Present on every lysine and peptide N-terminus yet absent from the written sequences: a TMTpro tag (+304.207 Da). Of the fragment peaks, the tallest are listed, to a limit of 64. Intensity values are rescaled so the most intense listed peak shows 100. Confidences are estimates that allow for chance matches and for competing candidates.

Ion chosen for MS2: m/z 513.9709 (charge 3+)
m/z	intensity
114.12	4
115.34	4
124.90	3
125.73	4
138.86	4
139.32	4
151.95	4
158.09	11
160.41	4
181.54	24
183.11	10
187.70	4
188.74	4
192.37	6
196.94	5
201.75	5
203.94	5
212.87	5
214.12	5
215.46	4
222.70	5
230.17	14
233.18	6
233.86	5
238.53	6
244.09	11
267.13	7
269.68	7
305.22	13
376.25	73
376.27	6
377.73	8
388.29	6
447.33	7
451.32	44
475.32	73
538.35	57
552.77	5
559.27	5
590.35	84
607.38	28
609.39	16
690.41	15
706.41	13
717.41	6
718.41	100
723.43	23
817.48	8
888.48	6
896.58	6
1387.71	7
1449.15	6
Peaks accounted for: 214.12: int. VN, 244.09: int. DQ, 269.68: y2(2+), 305.22: cleaved tag, 376.25: b1, 447.33: a2, 451.32: y1, 475.32: b2, 538.35: y2, 590.35: b3, 609.39: y3, 690.41: a4, 706.41: y4-NH3, 718.41: b4, 723.43: y4, 817.48: b5
Likeliest peptide: AVDQVNASK (99%)
PTMs: only the fixed ones; Molecular formula: C54[13C]14H116N14[15N]4O21; Calculated monoisotopic mass: 1538.8914 Da; Intensity explained: 69%; Cleavages seen: 8 of 8; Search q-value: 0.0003; Source protein: Coiled-coil domain-containing protein 92 (Ccdc92, Q8VDN4); Protein positions: 294-302; Species: Mus musculus

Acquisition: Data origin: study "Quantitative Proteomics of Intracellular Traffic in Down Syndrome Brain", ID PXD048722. The biological source of the sample is Mus musculus. Conditions of this sample: strain: Ts65Dn x B6C3F1 offspring; material: cerebral cortex synaptic fraction; extract: Triton-insoluble synaptic fraction. Enzyme: trypsin. MS instrument: Orbitrap Fusion.